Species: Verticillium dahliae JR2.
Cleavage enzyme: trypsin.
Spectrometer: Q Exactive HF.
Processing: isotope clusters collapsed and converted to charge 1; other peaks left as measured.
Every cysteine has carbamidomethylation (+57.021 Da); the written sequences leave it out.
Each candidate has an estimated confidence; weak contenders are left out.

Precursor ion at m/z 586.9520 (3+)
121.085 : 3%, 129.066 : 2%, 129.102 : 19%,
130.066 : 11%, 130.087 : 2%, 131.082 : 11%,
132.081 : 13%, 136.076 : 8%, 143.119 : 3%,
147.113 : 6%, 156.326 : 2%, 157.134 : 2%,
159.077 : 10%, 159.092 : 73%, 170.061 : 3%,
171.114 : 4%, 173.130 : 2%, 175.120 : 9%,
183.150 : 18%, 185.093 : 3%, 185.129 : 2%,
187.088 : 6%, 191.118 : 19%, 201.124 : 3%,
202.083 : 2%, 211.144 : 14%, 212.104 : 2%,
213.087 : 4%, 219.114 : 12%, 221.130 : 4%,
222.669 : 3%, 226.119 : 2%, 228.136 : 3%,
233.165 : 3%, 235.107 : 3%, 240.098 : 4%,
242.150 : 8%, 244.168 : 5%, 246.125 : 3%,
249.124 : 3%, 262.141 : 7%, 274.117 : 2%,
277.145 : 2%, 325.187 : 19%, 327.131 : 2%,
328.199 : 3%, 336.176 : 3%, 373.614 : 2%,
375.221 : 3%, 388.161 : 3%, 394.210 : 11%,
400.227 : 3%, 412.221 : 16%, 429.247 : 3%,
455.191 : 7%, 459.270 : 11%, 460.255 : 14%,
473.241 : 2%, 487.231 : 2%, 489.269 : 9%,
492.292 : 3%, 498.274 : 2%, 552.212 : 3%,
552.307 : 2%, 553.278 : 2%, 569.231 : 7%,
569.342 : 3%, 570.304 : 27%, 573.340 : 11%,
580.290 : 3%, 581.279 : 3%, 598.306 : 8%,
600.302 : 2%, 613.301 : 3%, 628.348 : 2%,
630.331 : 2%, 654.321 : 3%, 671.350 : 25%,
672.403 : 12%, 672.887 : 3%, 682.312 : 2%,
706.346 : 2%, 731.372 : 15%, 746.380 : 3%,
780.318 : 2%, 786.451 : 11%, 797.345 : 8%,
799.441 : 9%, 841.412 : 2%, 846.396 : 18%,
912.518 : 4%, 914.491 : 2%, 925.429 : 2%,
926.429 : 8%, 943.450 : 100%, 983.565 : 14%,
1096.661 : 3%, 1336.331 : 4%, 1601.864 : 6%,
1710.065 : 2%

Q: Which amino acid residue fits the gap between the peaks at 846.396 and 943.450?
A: The peaks are 97.054 apart, matching proline (P) with residue mass 97.053.

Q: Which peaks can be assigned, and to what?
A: {"y1+": 147.11, "y2+": 262.14, "y3+": 375.22, "y4+": 489.27, "y6+": 731.37, "y7+": 846.40, "y8+": 943.45, "b2+": 219.11, "b4+": 429.25, "b6+": 630.33, "y1-H2O+": 129.10, "y1-NH3+": 130.09, "y5-NH3+": 600.30, "y8-H2O+": 925.43, "y8-NH3+": 926.43, "b6-NH3+": 613.30, "a2+": 191.12, "precursor-NH3+++": 581.28, "PLN internal": 325.19, "PDN internal": 327.13, "NSW internal": 388.16, "PLNS internal": 412.22, "PDNQ internal": 455.19, "PDNQN internal": 569.23, "immonium W": 159.09}

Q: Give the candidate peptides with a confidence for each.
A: FAPLNSWPDNQNLDK, probability 0.99

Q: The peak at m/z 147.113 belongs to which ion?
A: That peak, m/z 147.113, is y1+: the last residue (K), charge 1+.

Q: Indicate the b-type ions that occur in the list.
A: b2, b4 and b6.